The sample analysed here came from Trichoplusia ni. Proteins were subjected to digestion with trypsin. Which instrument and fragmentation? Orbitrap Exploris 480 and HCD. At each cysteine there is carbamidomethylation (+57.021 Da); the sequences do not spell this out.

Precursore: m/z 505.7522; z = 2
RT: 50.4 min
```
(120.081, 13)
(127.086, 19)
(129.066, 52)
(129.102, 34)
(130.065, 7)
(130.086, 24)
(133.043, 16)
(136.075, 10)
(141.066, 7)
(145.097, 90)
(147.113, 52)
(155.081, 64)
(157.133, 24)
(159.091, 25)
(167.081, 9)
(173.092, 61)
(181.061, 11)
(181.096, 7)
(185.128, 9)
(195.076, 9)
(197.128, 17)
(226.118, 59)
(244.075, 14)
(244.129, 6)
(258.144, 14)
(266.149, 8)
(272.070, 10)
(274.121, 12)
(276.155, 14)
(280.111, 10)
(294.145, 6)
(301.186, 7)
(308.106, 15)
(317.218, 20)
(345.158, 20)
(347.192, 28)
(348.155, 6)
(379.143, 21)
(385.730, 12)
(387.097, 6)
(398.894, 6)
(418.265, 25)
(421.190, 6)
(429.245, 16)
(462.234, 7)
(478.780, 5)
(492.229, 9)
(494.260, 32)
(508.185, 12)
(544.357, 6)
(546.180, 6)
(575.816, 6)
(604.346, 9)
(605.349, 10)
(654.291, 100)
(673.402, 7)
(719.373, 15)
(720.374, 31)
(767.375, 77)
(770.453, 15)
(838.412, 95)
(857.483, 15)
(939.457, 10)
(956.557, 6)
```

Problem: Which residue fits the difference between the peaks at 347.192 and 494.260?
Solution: The spacing of 147.068 matches phenylalanine (F), whose residue mass is 147.068.

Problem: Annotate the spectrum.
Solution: {"147.11": "y1", "276.16": "y2", "347.19": "y3", "494.26": "y4", "654.29": "y5", "767.38": "y6", "838.41": "y7", "939.46": "y8", "173.09": "b2", "244.13": "b3", "129.10": "y1-H2O", "130.09": "y1-NH3", "258.14": "y2-H2O", "155.08": "b2-H2O", "226.12": "b3-H2O", "145.10": "a2", "157.13": "int AL-CO", "185.13": "int AL", "274.12": "int LC", "280.11": "int CF-CO", "308.11": "int CF", "345.16": "int ALC", "348.16": "int FAE", "379.14": "int CFA", "421.19": "int LCF", "492.23": "int ALCF", "508.19": "int CFAE", "120.08": "Imm-F", "133.04": "Imm-C(cam)"}

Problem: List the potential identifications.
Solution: ATALCFAEK
Reliability: 99%

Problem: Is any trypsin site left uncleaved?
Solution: Missed cleavages: none.

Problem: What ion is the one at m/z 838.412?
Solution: mz=838.412; ion=y7; description=the last 7 residues (ALCFAEK), charge 1+

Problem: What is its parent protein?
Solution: Symplekin-like (LOC113503924, A0A7E5WMB0), residues 979 to 987; it is shared, with other genes numbering 2.

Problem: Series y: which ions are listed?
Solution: y1, y2, y3, y4, y5, y6, y7 and y8.